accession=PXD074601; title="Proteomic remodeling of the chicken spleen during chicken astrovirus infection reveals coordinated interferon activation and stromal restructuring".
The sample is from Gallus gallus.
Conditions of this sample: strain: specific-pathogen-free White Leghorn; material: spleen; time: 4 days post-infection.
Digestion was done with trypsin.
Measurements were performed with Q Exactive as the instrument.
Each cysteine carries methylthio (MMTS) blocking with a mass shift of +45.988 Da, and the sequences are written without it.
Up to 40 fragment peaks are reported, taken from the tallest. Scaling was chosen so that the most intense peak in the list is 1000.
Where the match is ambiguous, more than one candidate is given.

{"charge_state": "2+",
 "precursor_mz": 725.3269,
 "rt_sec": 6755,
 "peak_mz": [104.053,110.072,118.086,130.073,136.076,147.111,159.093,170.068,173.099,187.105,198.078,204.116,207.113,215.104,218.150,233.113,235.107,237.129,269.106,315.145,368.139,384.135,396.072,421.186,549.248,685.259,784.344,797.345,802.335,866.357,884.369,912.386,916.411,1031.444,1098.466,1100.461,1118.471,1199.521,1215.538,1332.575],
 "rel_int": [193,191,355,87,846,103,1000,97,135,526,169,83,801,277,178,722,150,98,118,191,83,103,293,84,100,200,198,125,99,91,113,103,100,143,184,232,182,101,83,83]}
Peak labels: 104.053 -> imm M, 110.072 -> imm H, 118.086 -> y1, 136.076 -> imm Y, 159.093 -> imm W, 207.113 -> a2, 215.104 -> y2-H2O, 233.113 -> y2, 235.107 -> b2, 269.106 -> internal HM, 315.145 -> internal WQ, 384.135 -> internal HMD, 421.186 -> b3, 549.248 -> b4, 784.344 -> y7-H2O, 802.335 -> y7, 916.411 -> b7, 1031.444 -> b8, 1100.461 -> b9-H2O, 1118.471 -> b9, 1199.521 -> b10-H2O, 1215.538 -> y10, 1332.575 -> b11
Call: AYWQVHMDSVDV
Estimated probability: 0.99
Modified residues: none | Monoisotopic mass: 1448.6395 Da | Error: -0.1 ppm | Explained intensity: 70% | Cleavages seen: 9 of 11 | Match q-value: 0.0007 | Protein: Cathepsin D (CTSD, Q05744) | Precursor neutral mass: 1448.639 Da | Residues the ladder does not order: A1-Y2, H6-M7